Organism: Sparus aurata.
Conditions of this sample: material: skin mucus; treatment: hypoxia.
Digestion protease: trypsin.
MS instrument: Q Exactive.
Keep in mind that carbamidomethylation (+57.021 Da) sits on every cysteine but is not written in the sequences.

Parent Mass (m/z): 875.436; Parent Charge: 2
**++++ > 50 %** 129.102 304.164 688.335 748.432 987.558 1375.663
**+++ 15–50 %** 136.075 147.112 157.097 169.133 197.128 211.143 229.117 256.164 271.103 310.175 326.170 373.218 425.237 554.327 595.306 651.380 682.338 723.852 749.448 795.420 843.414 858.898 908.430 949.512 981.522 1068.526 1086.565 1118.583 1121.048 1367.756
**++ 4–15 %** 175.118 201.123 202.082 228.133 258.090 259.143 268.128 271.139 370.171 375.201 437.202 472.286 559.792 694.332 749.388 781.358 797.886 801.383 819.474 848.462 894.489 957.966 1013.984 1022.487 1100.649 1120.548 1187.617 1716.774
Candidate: GVFAPCHSVISPSTYK - secure
Chemical formula: C79H120N20O23S
Intensity explained: 39%
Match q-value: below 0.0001
Source protein: VWFD domain-containing protein (A0A671UB16)
Residues: 521-536
Protein's organism: Sparus aurata
Neutral mass: 1748.857 Da
Order not shown by the fragments: G1-V2, P5-C6, P12-T14
Annotated peaks: 304.164 b3, 1375.663 y12, 688.335 y12²⁺, 129.102 a2, 157.097 b2, 682.338 y6, 595.306 y5, 136.075 Y immonium, 147.112 y1, 981.522 y9, 1118.583 y10, 723.852 y13²⁺, 795.420 y7, 310.175 y2, 1068.526 b10, 375.201 b4, 694.332 internal PCHSVI, 894.489 y8, 559.792 y10²⁺
Looks chimeric with: GVVEPVEVVDNGDQTHTVNYVPTR, 3+, precursor 875.44. Ions: 175.118 y1, 256.164 b3, 373.218 y3, 472.286 y4, 749.388 y6, 848.462 y7, 949.512 y8, 1086.565 y9, 1187.617 y10